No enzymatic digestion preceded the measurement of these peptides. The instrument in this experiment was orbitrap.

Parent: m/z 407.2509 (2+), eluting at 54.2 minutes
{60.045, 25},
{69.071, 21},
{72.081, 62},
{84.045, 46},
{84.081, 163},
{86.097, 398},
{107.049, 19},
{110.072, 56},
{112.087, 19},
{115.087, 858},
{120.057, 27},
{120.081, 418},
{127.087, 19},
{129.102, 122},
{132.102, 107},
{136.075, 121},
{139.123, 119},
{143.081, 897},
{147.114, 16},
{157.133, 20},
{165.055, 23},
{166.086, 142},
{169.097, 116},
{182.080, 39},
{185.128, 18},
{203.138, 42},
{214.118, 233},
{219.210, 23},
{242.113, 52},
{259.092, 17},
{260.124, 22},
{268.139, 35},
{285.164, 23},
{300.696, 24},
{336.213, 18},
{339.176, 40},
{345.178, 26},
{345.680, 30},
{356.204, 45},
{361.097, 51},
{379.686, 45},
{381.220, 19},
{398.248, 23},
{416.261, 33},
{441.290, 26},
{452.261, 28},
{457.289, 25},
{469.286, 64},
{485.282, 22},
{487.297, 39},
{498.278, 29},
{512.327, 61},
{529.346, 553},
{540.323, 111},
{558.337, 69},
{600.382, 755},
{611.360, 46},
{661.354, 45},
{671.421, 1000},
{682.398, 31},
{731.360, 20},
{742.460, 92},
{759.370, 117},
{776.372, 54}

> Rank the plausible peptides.
AAAAGRIAI
P(correct): 98%
Also possible: -

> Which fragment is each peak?
86.10  immonium L/I
112.09  immonium R-NH3
115.09  a2
132.10  y1
143.08  b2
185.13  y2-H2O
203.14  y2
214.12  b3
300.70  y6++
336.21  y7++
356.20  AAGR internal
398.25  parent-H2O++
498.28  b6
529.35  y5
600.38  y6
611.36  b7
671.42  y7
682.40  b8
742.46  y8

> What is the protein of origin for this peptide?
Polypyrimidine tract-binding protein 1 (PTBP1, P26599), residues 346 to 354.